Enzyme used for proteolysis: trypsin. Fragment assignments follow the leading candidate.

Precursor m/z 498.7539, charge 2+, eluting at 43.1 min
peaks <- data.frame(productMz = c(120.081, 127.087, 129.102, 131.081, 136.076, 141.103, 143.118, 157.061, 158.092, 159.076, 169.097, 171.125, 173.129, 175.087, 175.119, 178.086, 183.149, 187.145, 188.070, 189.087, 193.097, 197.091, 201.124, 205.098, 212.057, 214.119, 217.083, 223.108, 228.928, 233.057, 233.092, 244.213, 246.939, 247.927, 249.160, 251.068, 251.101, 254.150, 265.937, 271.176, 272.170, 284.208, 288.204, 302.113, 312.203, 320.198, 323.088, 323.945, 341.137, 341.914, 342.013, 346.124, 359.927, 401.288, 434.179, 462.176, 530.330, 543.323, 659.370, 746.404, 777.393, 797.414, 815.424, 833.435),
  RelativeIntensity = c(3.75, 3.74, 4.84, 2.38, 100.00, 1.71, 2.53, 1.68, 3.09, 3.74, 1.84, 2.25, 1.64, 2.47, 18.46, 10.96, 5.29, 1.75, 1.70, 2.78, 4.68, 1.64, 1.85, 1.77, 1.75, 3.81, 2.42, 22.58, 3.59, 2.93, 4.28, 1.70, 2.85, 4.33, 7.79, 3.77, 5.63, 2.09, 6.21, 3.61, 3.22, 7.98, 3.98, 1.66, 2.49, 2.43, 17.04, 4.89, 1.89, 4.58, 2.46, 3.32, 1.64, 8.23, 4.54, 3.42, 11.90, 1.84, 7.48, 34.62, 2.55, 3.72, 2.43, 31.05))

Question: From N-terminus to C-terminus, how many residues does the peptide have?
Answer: A total of 8 residues.

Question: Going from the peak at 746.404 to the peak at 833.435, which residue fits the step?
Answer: Between the peaks lies a gap of 87.031, matching serine (S), for which the residue mass is 87.032.

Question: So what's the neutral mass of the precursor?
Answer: 995.493 Da, the result of (m/z minus 1.00728) times 2.

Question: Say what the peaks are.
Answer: y1 +R (175.119), y2 +L (288.204), y3 +L (401.288), y4 +E (530.330), y5 +E (659.370), y6 +S (746.404), y7 +S (833.435), b2 +YS (251.101), y1-NH3 (158.092), y2-NH3 (271.176), y7-H2O (815.424), b2-H2O (233.092), a2 (223.108), int SE-CO (189.087), int SE (217.083), int SEE (346.124), Imm-Y (136.076)

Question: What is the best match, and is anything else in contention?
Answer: YSSEELLR
Estimated confidence: 99%

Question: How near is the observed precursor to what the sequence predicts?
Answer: Error in ppm: +0.9 (calculated m/z 498.7535).